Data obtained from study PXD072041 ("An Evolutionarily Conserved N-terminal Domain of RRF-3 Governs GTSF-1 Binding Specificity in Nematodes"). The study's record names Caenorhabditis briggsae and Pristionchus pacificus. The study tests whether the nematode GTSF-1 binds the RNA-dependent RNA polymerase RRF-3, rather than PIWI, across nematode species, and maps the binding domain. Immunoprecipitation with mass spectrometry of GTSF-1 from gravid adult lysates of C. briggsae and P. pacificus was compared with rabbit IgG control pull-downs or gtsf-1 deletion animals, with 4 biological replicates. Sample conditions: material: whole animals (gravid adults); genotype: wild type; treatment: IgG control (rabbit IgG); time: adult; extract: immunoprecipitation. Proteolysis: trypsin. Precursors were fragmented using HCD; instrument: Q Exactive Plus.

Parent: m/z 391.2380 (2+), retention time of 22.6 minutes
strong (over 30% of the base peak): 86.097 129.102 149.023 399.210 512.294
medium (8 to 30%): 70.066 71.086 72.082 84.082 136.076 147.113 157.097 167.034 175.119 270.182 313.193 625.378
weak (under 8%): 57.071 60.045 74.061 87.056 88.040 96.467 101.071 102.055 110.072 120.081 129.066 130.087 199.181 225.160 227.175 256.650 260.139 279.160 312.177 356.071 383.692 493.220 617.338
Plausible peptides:
#1 GVILSHR - fairly high
PTMs: none; Monoisotopic mass: 780.4606 Da; Precursor error: +1.1 ppm; Intensity explained: 70%; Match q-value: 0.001
Fragment matches:
ion	m/z
y1	175.119
y2	312.177
y3	399.210
y4	512.294
y4++	256.650
y5	625.378
y5++	313.193
b2	157.097
b3	270.182
a2	129.102
internal IL-CO	199.181
internal IL	227.175
imm. S	60.045
imm. V	72.082
imm. L/I	86.097
imm. H	110.072